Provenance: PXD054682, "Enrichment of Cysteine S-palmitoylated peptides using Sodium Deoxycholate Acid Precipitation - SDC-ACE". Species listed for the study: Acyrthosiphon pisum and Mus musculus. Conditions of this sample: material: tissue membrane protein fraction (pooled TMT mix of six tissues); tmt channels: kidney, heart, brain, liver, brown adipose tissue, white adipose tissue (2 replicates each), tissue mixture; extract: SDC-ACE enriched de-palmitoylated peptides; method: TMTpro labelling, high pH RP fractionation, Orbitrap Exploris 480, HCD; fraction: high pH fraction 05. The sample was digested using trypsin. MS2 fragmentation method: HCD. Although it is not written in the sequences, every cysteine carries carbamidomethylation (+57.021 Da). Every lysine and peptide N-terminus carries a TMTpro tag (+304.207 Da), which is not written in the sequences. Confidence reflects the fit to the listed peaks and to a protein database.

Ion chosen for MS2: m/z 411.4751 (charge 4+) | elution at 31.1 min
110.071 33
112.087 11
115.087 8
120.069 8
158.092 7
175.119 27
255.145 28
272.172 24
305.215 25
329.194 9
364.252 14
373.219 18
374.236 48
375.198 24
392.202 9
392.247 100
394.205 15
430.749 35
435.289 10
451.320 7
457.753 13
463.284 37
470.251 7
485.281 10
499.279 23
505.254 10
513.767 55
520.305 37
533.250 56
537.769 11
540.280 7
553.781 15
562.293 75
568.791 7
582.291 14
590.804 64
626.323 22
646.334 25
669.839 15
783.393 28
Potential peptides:
#1 SAGPSRHLCTPR (prob. 99%)
Modifications: only the fixed ones; Calculated monoisotopic mass: 1641.8694 Da; Error: +1.2 ppm; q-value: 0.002; From protein: Cadherin-16 (Cdh16, O88338); Organism: Mus musculus; Neutral mass: 1641.871 Da
Assignments:
110.071 → immonium H
112.087 → immonium R-NH3
158.092 → y1-NH3
175.119 → y1
255.145 → y2-NH3
272.172 → y2
305.215 → cleaved tag
364.252 → a1
373.219 → y3
375.198 → y9+++
392.202 → y6++
392.247 → b1
394.205 → y10+++
430.749 → b6++
435.289 → a2
463.284 → b2
470.251 → y7++
499.279 → b7++
505.254 → y8-NH3++
513.767 → y8++
520.305 → b3
533.250 → y4
553.781 → y9-NH3++
562.293 → y9++
582.291 → y10-NH3++
590.804 → y10++
626.323 → y11++
646.334 → y5
783.393 → y6